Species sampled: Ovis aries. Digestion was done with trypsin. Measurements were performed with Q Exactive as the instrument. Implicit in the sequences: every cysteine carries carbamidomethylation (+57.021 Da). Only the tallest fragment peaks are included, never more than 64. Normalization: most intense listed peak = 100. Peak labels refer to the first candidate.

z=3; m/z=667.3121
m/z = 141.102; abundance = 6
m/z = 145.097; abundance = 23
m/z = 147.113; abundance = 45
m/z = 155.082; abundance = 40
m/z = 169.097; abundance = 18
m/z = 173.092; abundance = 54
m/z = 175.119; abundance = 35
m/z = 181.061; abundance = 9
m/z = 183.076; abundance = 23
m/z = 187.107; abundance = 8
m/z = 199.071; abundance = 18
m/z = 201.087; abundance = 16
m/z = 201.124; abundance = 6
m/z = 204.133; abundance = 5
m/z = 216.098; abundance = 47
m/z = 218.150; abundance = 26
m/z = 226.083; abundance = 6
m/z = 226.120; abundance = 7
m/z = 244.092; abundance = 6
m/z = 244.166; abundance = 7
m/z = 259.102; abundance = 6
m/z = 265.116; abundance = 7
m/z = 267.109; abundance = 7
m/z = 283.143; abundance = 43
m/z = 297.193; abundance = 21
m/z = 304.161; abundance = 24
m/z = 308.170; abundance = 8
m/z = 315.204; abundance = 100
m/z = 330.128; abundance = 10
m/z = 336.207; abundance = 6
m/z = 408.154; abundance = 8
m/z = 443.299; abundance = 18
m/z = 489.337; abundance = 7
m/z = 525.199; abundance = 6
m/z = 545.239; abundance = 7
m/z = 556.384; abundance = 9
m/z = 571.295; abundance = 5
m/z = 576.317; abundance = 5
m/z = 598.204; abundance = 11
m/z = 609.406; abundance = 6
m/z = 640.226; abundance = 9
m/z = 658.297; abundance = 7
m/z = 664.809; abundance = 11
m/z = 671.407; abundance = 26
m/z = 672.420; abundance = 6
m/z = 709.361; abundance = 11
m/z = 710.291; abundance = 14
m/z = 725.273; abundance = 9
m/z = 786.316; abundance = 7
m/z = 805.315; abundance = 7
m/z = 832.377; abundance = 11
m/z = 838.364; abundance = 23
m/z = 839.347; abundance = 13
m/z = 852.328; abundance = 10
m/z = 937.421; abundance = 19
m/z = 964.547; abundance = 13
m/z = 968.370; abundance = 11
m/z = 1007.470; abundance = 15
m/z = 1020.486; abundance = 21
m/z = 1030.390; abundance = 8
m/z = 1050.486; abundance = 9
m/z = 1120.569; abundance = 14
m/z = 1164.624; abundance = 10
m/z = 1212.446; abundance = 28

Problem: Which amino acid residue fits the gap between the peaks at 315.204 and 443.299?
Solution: gap=128.095; residue=lysine (K); residue mass=128.095

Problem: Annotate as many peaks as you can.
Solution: 147.113 (y1+ +K), 218.150 (y2+ +A), 315.204 (y3+ +P), 443.299 (y4+ +K), 556.384 (y5+ +I), 671.407 (y6+ +D), 336.207 (y6++), 201.087 (b2+ +EA), 330.128 (b3+ +E), 201.124 (y2-NH3+), 297.193 (y3-H2O+), 183.076 (b2-H2O+), 710.291 (b6-H2O+), 968.370 (b8-H2O+), 1212.446 (b10-H2O+), 173.092 (a2+)

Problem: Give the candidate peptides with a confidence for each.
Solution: EAENFHEEEDVDIKPAK
Reliability: confident, 99%

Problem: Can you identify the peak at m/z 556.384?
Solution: m/z 556.384: y5+, the last 5 residues (IKPAK), charge 1+.

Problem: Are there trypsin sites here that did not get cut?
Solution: There are none.